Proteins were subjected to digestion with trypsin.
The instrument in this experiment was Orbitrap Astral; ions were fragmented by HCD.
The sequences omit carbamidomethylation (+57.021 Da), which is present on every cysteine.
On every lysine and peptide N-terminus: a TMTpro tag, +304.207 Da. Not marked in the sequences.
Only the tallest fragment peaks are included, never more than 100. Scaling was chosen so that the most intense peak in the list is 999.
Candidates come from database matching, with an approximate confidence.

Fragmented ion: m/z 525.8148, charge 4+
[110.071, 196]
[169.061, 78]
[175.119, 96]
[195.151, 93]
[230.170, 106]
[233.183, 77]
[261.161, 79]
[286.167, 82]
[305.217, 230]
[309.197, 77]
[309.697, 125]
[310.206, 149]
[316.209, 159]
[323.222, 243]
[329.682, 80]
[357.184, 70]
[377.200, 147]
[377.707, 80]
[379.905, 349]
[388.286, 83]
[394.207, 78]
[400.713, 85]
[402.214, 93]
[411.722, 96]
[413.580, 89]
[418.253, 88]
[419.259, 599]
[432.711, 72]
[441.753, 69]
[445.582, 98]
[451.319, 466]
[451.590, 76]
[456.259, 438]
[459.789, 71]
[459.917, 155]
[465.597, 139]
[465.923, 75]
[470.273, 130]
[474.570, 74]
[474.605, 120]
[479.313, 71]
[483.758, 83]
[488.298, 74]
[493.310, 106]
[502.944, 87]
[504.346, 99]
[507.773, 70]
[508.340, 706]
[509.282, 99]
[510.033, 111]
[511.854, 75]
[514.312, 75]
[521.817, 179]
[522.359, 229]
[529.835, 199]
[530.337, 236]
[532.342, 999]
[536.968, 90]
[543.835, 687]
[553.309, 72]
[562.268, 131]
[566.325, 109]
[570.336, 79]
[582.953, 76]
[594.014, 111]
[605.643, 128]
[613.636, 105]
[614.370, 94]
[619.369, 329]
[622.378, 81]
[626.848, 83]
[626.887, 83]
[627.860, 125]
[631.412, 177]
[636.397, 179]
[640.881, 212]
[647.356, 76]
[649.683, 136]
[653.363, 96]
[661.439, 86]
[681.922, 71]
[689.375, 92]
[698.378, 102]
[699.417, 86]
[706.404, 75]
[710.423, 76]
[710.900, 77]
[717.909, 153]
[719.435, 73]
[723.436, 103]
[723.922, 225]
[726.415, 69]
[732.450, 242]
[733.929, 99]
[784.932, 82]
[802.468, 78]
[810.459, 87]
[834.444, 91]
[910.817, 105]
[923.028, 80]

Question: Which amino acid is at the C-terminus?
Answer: Lysine, written K.

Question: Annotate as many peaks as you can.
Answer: {"b2": 532.342, "y2": 508.340, "b7²⁺": 543.835, "b1": 419.259, "y1": 451.319, "int. TPRT": 456.259, "y3-NH3": 619.369, "b4": 732.450, "whole tag": 305.217, "b11-H2O²⁺": 723.922, "b9²⁺": 640.881, "y3": 636.397, "b3": 631.412, "y9-NH3²⁺": 627.860, "b6²⁺": 493.310, "y4": 723.436, "a2": 504.346, "y5-H2O": 802.468, "y4-NH3": 706.404, "y11-H2O²⁺": 726.415}

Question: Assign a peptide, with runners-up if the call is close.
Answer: NIVTPRTPPPSQGK, 99%

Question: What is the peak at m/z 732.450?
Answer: m/z 732.450 is identified as b4, representing the first 4 residues (NIVT), charge 1+.

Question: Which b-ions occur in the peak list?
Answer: b1, b2, b3, b4, b6, b7 and b9.

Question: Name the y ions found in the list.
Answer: y1, y2, y3 and y4.

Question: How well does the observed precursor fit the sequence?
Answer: The calculated m/z comes out at 525.8160, for an error of -2.2 ppm.